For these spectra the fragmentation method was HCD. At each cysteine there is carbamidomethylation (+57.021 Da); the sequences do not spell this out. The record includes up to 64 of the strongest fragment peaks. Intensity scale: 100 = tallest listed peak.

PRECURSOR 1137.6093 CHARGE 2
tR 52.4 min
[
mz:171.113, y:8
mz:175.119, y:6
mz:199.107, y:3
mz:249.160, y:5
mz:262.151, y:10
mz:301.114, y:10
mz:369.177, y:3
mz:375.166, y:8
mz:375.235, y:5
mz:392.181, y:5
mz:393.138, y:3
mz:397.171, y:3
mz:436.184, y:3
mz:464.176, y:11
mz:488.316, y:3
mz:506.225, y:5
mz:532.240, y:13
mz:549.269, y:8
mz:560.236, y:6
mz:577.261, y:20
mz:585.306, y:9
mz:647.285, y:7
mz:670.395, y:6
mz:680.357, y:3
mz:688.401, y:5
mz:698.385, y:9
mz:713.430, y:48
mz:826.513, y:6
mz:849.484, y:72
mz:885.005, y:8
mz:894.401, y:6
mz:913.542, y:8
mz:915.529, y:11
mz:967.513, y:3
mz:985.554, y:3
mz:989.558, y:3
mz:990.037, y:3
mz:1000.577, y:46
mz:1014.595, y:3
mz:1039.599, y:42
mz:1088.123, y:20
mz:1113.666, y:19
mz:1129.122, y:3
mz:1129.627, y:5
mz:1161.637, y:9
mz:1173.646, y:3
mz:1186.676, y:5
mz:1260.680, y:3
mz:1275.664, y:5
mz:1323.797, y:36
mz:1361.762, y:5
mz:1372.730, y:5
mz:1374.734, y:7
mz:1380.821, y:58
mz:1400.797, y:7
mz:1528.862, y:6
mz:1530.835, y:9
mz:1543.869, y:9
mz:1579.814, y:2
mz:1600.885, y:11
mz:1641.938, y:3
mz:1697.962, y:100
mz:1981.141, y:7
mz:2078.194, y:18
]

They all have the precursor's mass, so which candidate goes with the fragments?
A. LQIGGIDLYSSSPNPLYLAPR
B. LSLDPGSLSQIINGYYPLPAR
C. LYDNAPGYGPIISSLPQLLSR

The answer is C. Counting the matched b and y ions gives 1 for A, 1 for B and 20 for C.

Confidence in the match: 0.99
Peak identities: 175.12 (y(1)); 249.16 (a(2)); 262.15 (y(2)); 301.11 (int. DNA); 375.17 (int. PGYG); 375.24 (y(3)); 392.18 (b(3)); 393.14 (int. YDN); 464.18 (int. YDNA); 488.32 (y(4)); 506.23 (b(4)); 549.27 (a(5)); 560.24 (b(5)-NH3); 577.26 (b(5)); 585.31 (int. PGYGPI); 713.43 (y(6)); 826.51 (y(7)); 849.48 (y(16)++); 885.01 (y(17)++); 894.40 (b(8)); 913.54 (y(8)); 1000.58 (y(9)); 1113.67 (y(10)); 1323.80 (y(12)); 1380.82 (y(13)); 1543.87 (y(14)); 1600.89 (y(15)); 1697.96 (y(16))